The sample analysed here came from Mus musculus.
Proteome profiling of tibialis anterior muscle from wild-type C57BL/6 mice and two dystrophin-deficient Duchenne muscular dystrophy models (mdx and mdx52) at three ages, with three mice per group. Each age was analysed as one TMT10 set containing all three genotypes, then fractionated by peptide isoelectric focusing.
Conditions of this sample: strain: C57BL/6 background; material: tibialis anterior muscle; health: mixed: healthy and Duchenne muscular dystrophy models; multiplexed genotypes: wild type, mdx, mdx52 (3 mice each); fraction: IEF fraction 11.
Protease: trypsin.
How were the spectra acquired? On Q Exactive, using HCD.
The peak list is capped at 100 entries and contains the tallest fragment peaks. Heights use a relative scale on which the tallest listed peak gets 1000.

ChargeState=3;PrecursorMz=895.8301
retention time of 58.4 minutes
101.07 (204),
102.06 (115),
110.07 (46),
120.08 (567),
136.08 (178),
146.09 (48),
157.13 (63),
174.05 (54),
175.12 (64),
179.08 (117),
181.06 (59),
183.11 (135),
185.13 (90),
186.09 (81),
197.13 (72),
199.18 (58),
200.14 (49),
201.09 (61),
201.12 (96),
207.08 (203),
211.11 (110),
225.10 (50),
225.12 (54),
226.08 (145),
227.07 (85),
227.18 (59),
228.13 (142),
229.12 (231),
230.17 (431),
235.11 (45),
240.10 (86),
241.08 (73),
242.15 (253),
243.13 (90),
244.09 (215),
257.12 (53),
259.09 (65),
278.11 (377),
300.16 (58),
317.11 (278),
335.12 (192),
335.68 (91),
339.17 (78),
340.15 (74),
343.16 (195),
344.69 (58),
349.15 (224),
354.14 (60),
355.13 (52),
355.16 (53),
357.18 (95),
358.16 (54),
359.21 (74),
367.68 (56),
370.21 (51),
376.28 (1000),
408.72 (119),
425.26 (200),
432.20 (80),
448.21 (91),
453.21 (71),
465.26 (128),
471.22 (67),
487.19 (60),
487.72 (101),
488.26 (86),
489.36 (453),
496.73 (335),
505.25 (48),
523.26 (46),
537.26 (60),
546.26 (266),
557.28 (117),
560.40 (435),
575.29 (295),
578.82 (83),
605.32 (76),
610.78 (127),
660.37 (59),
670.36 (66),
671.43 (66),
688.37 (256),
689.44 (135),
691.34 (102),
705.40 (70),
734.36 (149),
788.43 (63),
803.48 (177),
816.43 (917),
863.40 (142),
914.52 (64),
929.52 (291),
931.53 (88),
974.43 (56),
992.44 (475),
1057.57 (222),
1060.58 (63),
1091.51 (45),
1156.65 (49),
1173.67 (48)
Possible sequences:
  [+229.1629]-EESLQIQVQDILEQNEALK[+229.1629] (very high)
Modified residues: a TMT 6/10/11-plex tag on the N-terminus and a TMT 6/10/11-plex tag on K19; Molecular formula: C111[13C]8H199N27[15N]2O40; Precursor mass error: +1.7 ppm; Share of listed intensity explained: 43%; Cleavages seen: 16 of 18; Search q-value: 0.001; Residues the ladder does not order: Q9-I11
Labelled peaks: immonium Q 101.07, immonium E 102.06, intact tag 230.17, VQD internal 343.16, QDI internal 357.18, b_1 359.21, QIQ internal 370.21, y_1 376.28, QVQD internal 471.22, b_2 488.26, y_2 489.36, b_3-H2O 557.28, y_3 560.40, b_3 575.29, y_8-NH3++ 578.82, a_4 660.37, b_4-H2O 670.36, y_4-H2O 671.43, b_4 688.37, y_4 689.44, a_5 788.43, y_5 803.48, b_5 816.43, y_6-NH3 914.52, b_6 929.52, y_6 931.53, b_7 1057.57, y_7 1060.58, b_8 1156.65, y_8 1173.67